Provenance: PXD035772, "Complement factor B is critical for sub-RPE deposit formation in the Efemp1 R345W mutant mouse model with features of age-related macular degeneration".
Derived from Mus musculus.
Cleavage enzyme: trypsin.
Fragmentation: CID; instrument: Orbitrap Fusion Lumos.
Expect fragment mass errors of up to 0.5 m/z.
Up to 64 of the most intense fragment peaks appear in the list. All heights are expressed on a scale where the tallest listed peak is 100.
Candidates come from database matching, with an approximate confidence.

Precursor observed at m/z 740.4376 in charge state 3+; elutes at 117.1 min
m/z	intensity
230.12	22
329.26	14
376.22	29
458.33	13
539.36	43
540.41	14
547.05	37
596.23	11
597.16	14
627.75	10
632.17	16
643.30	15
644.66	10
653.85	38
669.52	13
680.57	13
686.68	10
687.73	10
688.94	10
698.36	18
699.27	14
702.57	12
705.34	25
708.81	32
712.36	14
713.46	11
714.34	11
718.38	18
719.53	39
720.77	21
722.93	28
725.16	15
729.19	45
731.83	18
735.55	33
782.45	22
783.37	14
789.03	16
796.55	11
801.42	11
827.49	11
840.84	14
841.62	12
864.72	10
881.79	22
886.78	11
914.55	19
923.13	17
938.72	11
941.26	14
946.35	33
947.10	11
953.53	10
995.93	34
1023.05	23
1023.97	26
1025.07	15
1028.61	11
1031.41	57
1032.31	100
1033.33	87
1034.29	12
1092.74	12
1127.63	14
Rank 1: (tmt)-VENGDGINVK(tmt)PVYK(tmt) (confidence 50%); (tmt)-VENGDGLNVK(tmt)PVYK(tmt) (confidence 50%)
Precursor neutral mass: 2218.291 Da
Explained peaks, assuming the first: 329.26: b1, 376.22: y1, 458.33: b2, 539.36: y2, 540.41: y2 iso1, 547.05: y5(2+), 653.85: y7(2+), 735.55: y4, 801.42: b6, 881.79: y12(2+), 914.55: b7, 946.35: y13(2+), 1028.61: b8, 1092.74: y5, 1127.63: b9